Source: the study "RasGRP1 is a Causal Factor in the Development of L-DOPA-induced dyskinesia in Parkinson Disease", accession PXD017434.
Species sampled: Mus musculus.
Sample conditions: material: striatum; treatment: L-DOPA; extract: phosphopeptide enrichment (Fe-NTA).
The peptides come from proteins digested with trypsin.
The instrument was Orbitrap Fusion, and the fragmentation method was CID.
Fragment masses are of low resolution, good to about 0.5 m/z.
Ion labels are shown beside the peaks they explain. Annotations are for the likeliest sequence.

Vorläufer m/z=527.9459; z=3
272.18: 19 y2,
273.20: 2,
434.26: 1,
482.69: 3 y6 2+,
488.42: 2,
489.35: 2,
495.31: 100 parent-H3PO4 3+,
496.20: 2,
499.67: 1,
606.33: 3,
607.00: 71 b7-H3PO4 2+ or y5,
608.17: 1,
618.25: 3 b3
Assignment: (tmt)-LC(cam)DK(tmt)PAS(ph)PR
P(correct): 90%
Explained intensity: 93%; Cleavages seen: 2 of 8; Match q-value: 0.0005; From protein: Disks large homolog 2 (Dlg2, Q91XM9); Protein positions: 354-362; Organism: Mus musculus; Neutral mass: 1580.816 Da; Residues whose order the peaks leave open: L1-D3, K4-S7, P8-R9